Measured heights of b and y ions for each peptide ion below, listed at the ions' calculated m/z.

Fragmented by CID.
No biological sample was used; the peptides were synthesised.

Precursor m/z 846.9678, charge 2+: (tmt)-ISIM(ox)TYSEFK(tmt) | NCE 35
1350.681   689 [y9] | 1317.660   280 [b9] | 1263.649   160 [y8] | 1170.591   450 [b8] | 1150.565   390 [y7] | 1041.549   100 [b7] | 1003.530   380 [y6] | 954.517   240 [b6] |
902.482   350 [y5] | 791.453   250 [b5] | 739.419   549 [y4] | 690.406   230 [b4] | 652.387   190 [y3] | 575.786   70 [y7++] | 543.370   440 [b3] | 523.344   999 [y2] |
430.286   420 [b2] | 376.276   440 [y1] | 343.254   639 [b1]

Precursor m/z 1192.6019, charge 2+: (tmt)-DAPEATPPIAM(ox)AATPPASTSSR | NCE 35
1968.969   166 [y20] | 1671.837   55 [y17] | 1582.798   444 [b14] | 1570.789   833 [y16] | 1481.751   111 [b13] | 1473.737   111 [y15] | 1410.714   166 [b12] | 1339.677   55 [b11] |
1263.600   55 [y13] | 1121.604   166 [b9] | 1045.527   166 [y11] | 1020.507   111 [y21++] | 984.988   55 [y20++] | 974.490   111 [y10] | 903.453   166 [y9] | 814.414   611 [b6] |
802.405   999 [y8] | 785.898   166 [y16++] | 713.367   222 [b5] | 705.353   55 [y7] | 642.330   166 [b4] | 416.234   111 [b2]

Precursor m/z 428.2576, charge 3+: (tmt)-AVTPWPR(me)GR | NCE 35
784.456   140 [b5] | 782.442   40 [y6] | 685.389   20 [y5] | 598.376   10 [b4] | 554.827   170 [b8++] | 526.316   50 [b7++] | 501.323   999 [b3] | 499.310   220 [y4] |
491.783   100 [y8++] | 442.248   70 [y7++] | 402.257   20 [y3] | 400.276   220 [b2] | 391.725   220 [y6++] | 343.198   90 [y5++] | 301.207   90 [b1] | 250.159   110 [y4++] |
232.140   90 [y2] | 201.632   10 [y3++] | 175.119   80 [y1]

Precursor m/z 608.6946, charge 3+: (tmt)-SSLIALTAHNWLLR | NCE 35
1194.674   20 [y10] | 1123.667   30 [b9] | 1010.553   180 [y8] | 986.608   70 [b8] | 915.571   90 [b7] | 909.505   220 [y7] | 838.468   480 [y6] | 825.482   150 [b13++] |
814.524   180 [b6] | 768.940   180 [b12++] | 754.441   30 [y13++] | 712.398   80 [b11++] | 701.409   999 [y5] | 654.383   10 [y11++] | 630.402   360 [b4] | 619.359   160 [b10++] |
597.841   50 [y10++] | 587.366   250 [y4] | 562.337   190 [b9++] | 517.318   200 [b3] | 505.780   160 [y8++] | 455.256   70 [y7++] | 419.738   160 [y6++] | 404.234   20 [b2] |
401.287   60 [y3] | 288.203   40 [y2] | 201.147   10 [y3++] | 175.119   20 [y1]

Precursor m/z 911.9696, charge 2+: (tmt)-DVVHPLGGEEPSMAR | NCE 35
1648.820   30 [b14] | 1478.742   70 [y14] | 1379.674   100 [y13] | 1280.605   330 [y12] | 1262.658   210 [b10] | 1143.546   999 [y11] | 1133.615   100 [b9] | 1046.494   60 [y10] |
1004.573   20 [b8] | 947.551   20 [b7] | 933.409   140 [y9] | 890.530   70 [b6] | 876.388   50 [y8] | 824.914   30 [b14++] | 819.367   20 [y7] | 789.395   10 [b13++] |
777.446   20 [b5] | 739.875   30 [y14++] | 723.875   10 [b12++] | 690.324   130 [y6] | 680.393   470 [b4] | 640.806   10 [y12++] | 631.833   60 [b10++] | 572.277   10 [y11++] |
567.311   10 [b9++] | 561.281   290 [y5] | 543.334   440 [b3] | 444.266   270 [b2] | 345.197   200 [b1]

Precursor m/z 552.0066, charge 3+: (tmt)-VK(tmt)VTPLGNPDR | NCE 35
1325.774   20 [y10] | 1267.814   10 [b8] | 1153.771   20 [b7] | 1096.749   10 [b6] | 968.516   40 [y9] | 886.613   100 [b4] | 869.448   110 [y8] | 785.565   40 [b3] |
768.400   529 [y7] | 740.450   759 [b10++] | 686.497   70 [b2] | 682.937   360 [b9++] | 671.347   60 [y6] | 663.391   140 [y10++] | 634.411   390 [b8++] | 577.389   260 [b7++] |
558.263   90 [y5] | 501.242   110 [y4] | 492.336   20 [b5++] | 484.762   40 [y9++] | 443.810   999 [b4++] | 435.227   60 [y8++] | 393.286   420 [b3++] | 387.199   40 [y3] |
384.704   30 [y7++] | 343.752   270 [b2++] | 175.119   180 [y1]

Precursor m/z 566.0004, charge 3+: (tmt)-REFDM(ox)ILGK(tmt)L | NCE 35
919.585   147 [y6] | 772.549   59 [y5] | 659.465   176 [y4] | 575.810   59 [b7++] | 546.381   382 [y3] | 519.268   88 [b6++] | 489.360   59 [y2] | 462.726   88 [b5++] |
460.296   59 [y6++] | 389.208   999 [b4++]

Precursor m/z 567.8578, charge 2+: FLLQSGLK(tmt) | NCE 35
874.556   143 [y6] | 761.472   400 [y5] | 759.440   342 [b7] | 646.356   143 [b6] | 633.413   999 [y4] | 589.334   171 [b5] | 546.381   856 [y3] | 502.302   285 [b4] |
494.324   57 [y7++] | 489.360   314 [y2] | 437.782   742 [y6++] | 381.240   143 [y5++] | 376.276   999 [y1] | 374.244   171 [b3] | 261.160   285 [b2]

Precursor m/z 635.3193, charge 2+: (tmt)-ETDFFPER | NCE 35
1095.520   150 [b7] | 911.426   80 [y7] | 869.424   300 [b5] | 810.378   30 [y6] | 722.356   150 [b4] | 695.351   959 [y5] | 575.287   999 [b3] | 548.283   30 [y4] |
460.260   30 [b2] | 401.214   60 [y3] | 359.213   70 [b1]

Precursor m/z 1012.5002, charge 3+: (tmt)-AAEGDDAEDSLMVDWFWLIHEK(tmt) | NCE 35
1981.869   131 [b16] | 1834.800   98 [b15] | 1732.908   33 [y11] | 1648.721   524 [b14] | 1601.868   65 [y10] | 1533.694   311 [b13] | 1502.799   246 [y9] | 1434.626   164 [b12] |
1387.772   65 [y8] | 1368.147   115 [y21++] | 1330.612   573 [b21++] | 1303.585   311 [b11] | 1266.091   131 [b20++] | 1201.693   360 [y7] | 1190.501   164 [b10] | 1182.083   197 [y17++] |
1124.569   246 [y16++] | 1103.469   180 [b9] | 1054.625   622 [y6] | 1024.529   16 [y14++] | 988.442   475 [b8] | 967.016   737 [y13++] | 923.500   475 [y12++] | 868.545   491 [y5] |
866.958   180 [y11++] | 859.399   213 [b7] | 801.438   115 [y10++] | 788.362   262 [b6] | 755.461   720 [y4] | 694.390   279 [y8++] | 673.335   131 [b5] | 642.377   999 [y3] |
601.350   16 [y7++] | 558.308   65 [b4] | 527.816   279 [y6++] | 505.318   295 [y2] | 501.287   131 [b3] | 378.234   131 [y4++] | 376.276   688 [y1] | 372.244   49 [b2] |
301.207   33 [b1]

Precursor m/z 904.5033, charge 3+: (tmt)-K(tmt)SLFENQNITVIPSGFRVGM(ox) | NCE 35
1532.884   20 [b9] | 1419.800   10 [b8] | 1406.746   30 [y13] | 1305.757   20 [b7] | 1292.703   50 [y12] | 1273.728   20 [b19++] | 1195.683   20 [b17++] | 1179.619   330 [y11] |
1177.698   30 [b6] | 1117.633   20 [b16++] | 1078.571   150 [y10] | 1063.655   50 [b5] | 1063.041   10 [y19++] | 1015.588   30 [b14++] | 979.503   350 [y9] | 934.613   20 [b4] |
923.546   480 [b12++] | 867.004   759 [b11++] | 866.419   999 [y8] | 817.469   380 [b10++] | 787.544   40 [b3] | 769.366   50 [y7] | 767.906   450 [y14++] | 766.945   589 [b9++] |
710.403   929 [b8++] | 682.334   20 [y6] | 653.382   140 [b7++] | 590.313   30 [y11++] | 589.353   40 [b6++] | 587.428   20 [b1] | 532.331   40 [b5++] | 490.255   10 [y9++] |
467.810   20 [b4++] | 433.713   20 [y8++]